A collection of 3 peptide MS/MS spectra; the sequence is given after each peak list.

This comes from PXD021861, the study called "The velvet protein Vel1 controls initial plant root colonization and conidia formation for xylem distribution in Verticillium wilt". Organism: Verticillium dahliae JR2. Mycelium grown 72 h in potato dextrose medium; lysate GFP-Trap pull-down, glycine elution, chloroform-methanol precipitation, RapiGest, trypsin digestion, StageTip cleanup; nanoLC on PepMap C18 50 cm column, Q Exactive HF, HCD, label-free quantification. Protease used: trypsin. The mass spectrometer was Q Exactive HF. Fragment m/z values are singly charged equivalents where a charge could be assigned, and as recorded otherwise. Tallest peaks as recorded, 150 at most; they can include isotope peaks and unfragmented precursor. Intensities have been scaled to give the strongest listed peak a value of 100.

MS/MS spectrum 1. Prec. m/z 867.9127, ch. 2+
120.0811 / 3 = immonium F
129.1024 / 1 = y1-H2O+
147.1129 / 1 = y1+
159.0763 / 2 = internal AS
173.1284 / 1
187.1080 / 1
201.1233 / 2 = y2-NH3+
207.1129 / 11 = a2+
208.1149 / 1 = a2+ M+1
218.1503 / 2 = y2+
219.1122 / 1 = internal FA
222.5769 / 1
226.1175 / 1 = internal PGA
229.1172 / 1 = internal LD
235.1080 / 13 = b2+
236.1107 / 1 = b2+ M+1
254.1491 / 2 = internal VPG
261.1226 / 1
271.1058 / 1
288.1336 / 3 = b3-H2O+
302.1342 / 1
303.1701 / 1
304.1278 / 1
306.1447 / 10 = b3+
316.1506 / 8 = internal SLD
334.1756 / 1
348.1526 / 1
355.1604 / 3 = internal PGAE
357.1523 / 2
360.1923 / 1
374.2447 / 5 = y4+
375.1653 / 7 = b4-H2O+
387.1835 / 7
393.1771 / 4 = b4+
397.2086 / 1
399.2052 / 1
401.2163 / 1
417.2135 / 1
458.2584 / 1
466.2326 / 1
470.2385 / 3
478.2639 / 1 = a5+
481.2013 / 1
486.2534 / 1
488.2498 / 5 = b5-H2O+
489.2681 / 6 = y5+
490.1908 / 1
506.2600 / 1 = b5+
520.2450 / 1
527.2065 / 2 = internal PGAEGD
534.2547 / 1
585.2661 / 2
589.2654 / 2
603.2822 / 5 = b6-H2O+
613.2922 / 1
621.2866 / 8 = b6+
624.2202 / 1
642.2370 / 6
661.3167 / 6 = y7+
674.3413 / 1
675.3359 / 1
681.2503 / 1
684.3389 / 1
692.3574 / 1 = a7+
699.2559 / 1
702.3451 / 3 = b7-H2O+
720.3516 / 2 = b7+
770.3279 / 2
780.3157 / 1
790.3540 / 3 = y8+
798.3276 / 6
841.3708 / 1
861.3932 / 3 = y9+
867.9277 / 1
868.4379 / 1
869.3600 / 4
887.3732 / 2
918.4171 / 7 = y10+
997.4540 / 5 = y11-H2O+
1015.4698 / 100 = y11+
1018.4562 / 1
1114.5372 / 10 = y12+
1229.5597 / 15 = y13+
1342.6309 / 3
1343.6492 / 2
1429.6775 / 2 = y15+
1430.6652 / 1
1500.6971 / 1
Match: SFASLDVPGAEGDDGVAK
Confidence: 99%
Other contenders: none
Organism: Verticillium dahliae

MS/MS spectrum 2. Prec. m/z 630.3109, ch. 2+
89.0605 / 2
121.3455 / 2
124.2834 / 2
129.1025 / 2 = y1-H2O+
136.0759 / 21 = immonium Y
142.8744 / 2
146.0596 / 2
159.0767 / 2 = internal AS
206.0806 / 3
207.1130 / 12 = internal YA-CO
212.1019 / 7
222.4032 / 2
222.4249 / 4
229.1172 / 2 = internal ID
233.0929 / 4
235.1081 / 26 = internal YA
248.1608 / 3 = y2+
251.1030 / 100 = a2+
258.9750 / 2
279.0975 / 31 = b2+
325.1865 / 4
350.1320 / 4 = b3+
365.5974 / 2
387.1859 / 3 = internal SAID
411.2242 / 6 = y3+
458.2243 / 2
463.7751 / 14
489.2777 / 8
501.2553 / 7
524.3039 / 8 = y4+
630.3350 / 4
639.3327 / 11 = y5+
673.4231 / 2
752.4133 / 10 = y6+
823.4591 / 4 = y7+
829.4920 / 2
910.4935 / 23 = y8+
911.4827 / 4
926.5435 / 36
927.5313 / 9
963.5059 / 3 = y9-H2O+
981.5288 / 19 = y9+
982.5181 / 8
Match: DYASAIDLYTK
Confidence: 99%
Other contenders: none

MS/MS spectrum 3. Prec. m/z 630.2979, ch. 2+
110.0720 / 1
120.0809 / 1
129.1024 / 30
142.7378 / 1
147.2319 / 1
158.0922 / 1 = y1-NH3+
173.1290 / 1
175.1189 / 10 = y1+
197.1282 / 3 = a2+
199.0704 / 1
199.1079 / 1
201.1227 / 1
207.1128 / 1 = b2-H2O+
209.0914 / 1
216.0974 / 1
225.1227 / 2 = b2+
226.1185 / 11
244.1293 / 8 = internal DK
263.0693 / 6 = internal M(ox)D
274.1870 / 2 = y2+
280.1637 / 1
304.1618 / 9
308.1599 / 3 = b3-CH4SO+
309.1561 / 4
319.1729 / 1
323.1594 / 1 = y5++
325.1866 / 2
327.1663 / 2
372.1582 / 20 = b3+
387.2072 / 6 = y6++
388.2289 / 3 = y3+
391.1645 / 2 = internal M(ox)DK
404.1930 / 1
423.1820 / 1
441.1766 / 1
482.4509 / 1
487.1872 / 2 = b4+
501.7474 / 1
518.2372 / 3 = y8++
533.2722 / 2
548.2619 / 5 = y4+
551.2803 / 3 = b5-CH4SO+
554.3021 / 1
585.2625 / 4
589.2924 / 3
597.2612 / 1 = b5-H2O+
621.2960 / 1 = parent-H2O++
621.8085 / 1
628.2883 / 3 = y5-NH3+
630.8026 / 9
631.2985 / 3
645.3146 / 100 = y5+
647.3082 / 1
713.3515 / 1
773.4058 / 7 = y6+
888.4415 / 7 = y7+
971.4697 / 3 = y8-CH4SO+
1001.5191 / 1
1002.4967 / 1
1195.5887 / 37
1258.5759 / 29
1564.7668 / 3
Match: (pyro)-QLM(ox)DKPC(cam)NVR
Confidence: 99%
Other contenders: none
Organism: Verticillium dahliae